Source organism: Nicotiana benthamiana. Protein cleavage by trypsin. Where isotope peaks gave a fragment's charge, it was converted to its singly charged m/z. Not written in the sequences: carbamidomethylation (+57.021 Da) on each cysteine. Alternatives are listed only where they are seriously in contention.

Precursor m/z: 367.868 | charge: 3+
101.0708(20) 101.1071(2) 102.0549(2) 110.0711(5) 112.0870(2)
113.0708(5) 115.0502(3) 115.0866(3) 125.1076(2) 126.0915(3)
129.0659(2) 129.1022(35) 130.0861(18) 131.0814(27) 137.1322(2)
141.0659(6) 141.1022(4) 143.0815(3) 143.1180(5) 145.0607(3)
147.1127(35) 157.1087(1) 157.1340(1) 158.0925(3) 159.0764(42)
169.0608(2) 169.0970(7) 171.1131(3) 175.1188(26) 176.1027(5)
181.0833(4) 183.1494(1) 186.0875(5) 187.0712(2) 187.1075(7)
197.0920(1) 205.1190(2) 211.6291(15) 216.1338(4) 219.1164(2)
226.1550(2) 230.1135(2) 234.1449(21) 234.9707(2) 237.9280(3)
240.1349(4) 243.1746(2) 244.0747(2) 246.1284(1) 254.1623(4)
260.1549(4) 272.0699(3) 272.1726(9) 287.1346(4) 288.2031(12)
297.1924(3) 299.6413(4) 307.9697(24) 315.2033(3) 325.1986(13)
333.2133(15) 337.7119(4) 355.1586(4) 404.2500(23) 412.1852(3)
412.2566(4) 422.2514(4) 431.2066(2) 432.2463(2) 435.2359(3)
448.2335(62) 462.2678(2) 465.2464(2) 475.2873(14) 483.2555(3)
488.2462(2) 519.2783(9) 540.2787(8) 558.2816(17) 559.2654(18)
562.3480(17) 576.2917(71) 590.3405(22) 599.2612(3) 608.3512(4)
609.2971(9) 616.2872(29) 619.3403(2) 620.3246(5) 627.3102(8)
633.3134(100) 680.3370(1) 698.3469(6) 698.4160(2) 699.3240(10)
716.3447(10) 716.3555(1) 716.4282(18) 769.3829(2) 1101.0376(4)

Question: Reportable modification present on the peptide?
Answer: Yes. To be listed: deamidation on N5.

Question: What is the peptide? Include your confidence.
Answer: {"KPAAN(deam)GSAAVSK": "near certain, 98%"}

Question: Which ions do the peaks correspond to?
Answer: a1 at 101.1071, y1-H2O at 129.1022, y1-NH3 at 130.0861, y1 at 147.1127, b4-NH3²⁺ at 176.1027, y2-H2O at 216.1338, b2 at 226.1550, y2 at 234.1449, b3 at 297.1924, y3-H2O at 315.2033, y3 at 333.2133, y4 at 404.2500, b5-H2O at 465.2464, y5 at 475.2873, b5 at 483.2555, b6 at 540.2787, b7-H2O at 609.2971, y7 at 619.3403, b7 at 627.3102, b8-H2O at 680.3370, b8 at 698.3469, y8-H2O at 716.3555, b9 at 769.3829

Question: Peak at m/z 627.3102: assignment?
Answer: The m/z 627.3102 peak is b7, meaning the first 7 residues (KPAANGS), charge 1+.

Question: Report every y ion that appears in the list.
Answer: y1, y2, y3, y4, y5 and y7.

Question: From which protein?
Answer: Nucleolin 1 isoform X1 (LOC104227888, A0A1U7WV45, Nicotiana sylvestris), residues 160 to 171; it is shared, with other genes numbering 3.